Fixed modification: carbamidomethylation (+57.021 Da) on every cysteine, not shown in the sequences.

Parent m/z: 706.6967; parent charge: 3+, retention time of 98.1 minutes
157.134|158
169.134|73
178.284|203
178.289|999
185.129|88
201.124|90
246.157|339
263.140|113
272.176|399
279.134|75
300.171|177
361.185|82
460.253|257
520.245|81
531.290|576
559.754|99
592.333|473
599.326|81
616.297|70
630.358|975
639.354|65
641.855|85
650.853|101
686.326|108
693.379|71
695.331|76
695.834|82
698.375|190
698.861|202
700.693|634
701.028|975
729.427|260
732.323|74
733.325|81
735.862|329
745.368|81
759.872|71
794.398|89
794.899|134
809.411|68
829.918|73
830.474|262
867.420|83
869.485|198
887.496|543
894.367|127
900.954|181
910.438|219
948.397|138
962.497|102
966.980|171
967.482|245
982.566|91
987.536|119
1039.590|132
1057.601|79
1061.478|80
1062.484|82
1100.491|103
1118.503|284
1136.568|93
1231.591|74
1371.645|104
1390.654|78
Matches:
- WISDTESELGLGTVVAVDAR: 99%
Elemental formula: C92H148N24O33
Theoretical neutral mass: 2117.0641 Da
Precursor mass error: +2.0 ppm
Matched intensity: 57%
Bonds covered: 13 of 19
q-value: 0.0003
Organism: Escherichia coli
Measured neutral mass: 2117.068 Da
Annotated peaks:
157.134|158 unknown
169.134|73 unknown
178.284|203 unknown
178.289|999 unknown
185.129|88 unknown
201.124|90 int(IS)
246.157|339 y2
263.140|113 unknown
272.176|399 a2
279.134|75 unknown
300.171|177 b2
361.185|82 y3
460.253|257 y4
520.245|81 unknown
531.290|576 y5
559.754|99 unknown
592.333|473 unknown
599.326|81 unknown
616.297|70 unknown
630.358|975 y6
639.354|65 unknown
641.855|85 y13-NH3++
650.853|101 unknown
686.326|108 unknown
693.379|71 unknown
695.331|76 unknown
695.834|82 unknown
698.375|190 unknown
698.861|202 unknown
700.693|634 precursor-H2O+++
701.028|975 precursor-NH3+++
729.427|260 y7
732.323|74 b6
733.325|81 unknown
735.862|329 unknown
745.368|81 unknown
759.872|71 unknown
794.398|89 unknown
794.899|134 unknown
809.411|68 unknown
829.918|73 unknown
830.474|262 y8
867.420|83 unknown
869.485|198 y9-H2O
887.496|543 y9
894.367|127 unknown
900.954|181 y18-H2O++
910.438|219 unknown
948.397|138 b8
962.497|102 unknown
966.980|171 unknown
967.482|245 unknown
982.566|91 y10-H2O
987.536|119 unknown
1039.590|132 y11-H2O
1057.601|79 y11
1061.478|80 b9
1062.484|82 b9 isotope
1100.491|103 b10-H2O
1118.503|284 b10
1136.568|93 unknown
1231.591|74 b11
1371.645|104 b13-H2O
1390.654|78 unknown

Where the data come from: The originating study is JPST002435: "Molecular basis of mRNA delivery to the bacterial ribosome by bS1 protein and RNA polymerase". The specimen is from Escherichia coli. Proteins were proteolysed with trypsin. For these measurements the instrument was Orbitrap Fusion Lumos and fragmentation was done by HCD.